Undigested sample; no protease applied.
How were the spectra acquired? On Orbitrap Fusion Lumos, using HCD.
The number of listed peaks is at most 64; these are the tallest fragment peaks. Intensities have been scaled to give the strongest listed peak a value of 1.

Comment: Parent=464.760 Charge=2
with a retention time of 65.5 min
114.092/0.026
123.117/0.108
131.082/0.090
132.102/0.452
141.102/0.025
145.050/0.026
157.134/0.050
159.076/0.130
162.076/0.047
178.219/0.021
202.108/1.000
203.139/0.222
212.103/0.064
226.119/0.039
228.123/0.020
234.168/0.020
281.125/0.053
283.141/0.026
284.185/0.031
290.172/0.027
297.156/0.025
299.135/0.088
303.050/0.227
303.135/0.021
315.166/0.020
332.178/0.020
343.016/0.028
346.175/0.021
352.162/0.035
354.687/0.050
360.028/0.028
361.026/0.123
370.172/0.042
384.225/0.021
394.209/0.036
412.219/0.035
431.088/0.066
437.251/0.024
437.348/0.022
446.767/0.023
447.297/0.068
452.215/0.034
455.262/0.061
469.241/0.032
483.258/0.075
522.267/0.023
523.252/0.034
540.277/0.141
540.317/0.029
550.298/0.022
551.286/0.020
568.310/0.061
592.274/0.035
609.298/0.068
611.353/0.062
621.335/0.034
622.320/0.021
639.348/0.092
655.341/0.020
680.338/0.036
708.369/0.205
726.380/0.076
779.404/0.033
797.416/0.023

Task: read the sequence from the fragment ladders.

Charge 2+ and m/z 464.760 put the neutral mass of the precursor at 927.505 Da.

y ions: C-terminus first, starting mass water plus a proton (19.018):
y1 132.102: +113.084 = L/I
y2 203.139: +71.037 = A
y3 290.172: +87.033 = S
How far from the last y ion to MH+? 638.34 = a gap of unknown composition

Beginning at a proton (1.007), read the b ions from the N-terminus:
b ion 283.141: +282.134 = a gap of unknown composition
b ion 370.172: +87.031 = S
b ion 483.258: +113.086 = L/I
b ion 540.277: +57.019 = G
b ion 639.348: +99.071 = V
b ion 726.380: +87.032 = S
b ion 797.416: +71.036 = A
Between the last b ion and the whole peptide (MH+ - H2O): 113.09 = L/I

Sequence with mass gaps: [gap 282.134]SLGVSAL. I and L are not distinguished.

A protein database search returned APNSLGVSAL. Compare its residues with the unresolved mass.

- APN: calculated 282.133, observed 282.134
Whole peptide: calculated 927.503 Da, measured 927.505.

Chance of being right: 99%
Ion assignments: y1-18 114.09, y1 132.10, a2 141.10, y2 203.14, internal PNS-18 281.13, b3 283.14, y3 290.17, internal NSL-18 297.16, internal PNS 299.14, internal NSL 315.17, b4-18 352.16, b4 370.17, internal PNSL 412.22, a5 455.26, internal PNSLG 469.24, b5 483.26, b6-18 522.27, b6-17 523.25, b6 540.28, internal PNSLGV 568.31, a7 611.35, b7-18 621.34, b7-17 622.32, b7 639.35, b8-18 708.37, b8 726.38, b9-18 779.40, b9 797.42